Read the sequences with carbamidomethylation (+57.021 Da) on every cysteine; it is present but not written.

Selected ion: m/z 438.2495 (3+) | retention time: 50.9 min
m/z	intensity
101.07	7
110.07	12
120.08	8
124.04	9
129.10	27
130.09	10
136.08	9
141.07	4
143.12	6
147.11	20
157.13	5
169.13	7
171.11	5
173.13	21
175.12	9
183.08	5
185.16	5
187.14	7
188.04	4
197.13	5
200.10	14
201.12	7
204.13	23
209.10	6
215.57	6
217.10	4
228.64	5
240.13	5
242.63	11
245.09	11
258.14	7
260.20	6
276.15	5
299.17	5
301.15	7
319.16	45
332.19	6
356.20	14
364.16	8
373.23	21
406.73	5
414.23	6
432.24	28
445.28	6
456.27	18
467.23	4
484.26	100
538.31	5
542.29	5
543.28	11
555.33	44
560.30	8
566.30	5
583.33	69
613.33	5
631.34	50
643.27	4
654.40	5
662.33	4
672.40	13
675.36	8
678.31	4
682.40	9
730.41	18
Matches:
#1 RAAGQVVAQLN(deam)GK 50%
#2 RAAGQVVAQIN(deam)GK 50%
Peak assignments for the leading candidate: 484.26: b5 | 583.33: b6 | 631.34: y6 | 319.16: y3 | 555.33: a6 | 432.24: y4 | 129.10: y1-H2O | 204.13: y2 | 147.11: y1 | 730.41: y7 | 456.27: a5 | 356.20: b4 | 200.10: int. AQ | 543.28: y5-NH3 | 242.63: b5++ | 130.09: y1-NH3 | 682.40: b7 | 560.30: y5 | 101.07: immonium Q | 301.15: y3-H2O | 143.12: int. VA-CO | 414.23: y4-H2O | 171.11: int. VA | 566.30: b6-NH3 | 299.17: int. VAQ | 654.40: a7 | 467.23: b5-NH3

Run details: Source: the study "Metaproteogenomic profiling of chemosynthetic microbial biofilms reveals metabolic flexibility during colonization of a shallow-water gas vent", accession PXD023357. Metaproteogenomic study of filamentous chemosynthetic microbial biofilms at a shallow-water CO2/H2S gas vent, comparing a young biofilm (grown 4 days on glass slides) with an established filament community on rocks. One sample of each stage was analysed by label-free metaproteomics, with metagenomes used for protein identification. Protein digestion was performed with trypsin.